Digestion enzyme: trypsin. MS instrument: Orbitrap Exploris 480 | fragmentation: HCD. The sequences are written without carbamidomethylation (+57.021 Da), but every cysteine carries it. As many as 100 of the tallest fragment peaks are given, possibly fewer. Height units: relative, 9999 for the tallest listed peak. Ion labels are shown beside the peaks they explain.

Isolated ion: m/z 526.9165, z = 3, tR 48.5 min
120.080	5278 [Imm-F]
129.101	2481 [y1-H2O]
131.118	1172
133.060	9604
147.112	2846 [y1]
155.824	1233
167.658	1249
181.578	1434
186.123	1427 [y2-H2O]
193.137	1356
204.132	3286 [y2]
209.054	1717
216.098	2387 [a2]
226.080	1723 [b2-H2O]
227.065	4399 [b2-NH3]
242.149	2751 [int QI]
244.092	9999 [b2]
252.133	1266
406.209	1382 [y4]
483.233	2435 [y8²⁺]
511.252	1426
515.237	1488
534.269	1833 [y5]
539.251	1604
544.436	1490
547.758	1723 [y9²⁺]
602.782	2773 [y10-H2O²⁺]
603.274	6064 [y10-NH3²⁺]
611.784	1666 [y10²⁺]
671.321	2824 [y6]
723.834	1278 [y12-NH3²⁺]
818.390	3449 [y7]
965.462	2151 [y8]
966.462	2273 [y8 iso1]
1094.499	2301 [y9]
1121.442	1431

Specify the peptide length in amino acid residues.
Its length is 13 residues.

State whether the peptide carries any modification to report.
None.

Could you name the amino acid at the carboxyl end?
K = lysine.

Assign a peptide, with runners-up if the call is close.
DQIQEFFHQAMGK (confidence 99%)

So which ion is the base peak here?
m/z 244.092 is identified as b2, representing the first 2 residues (DQ), charge 1+.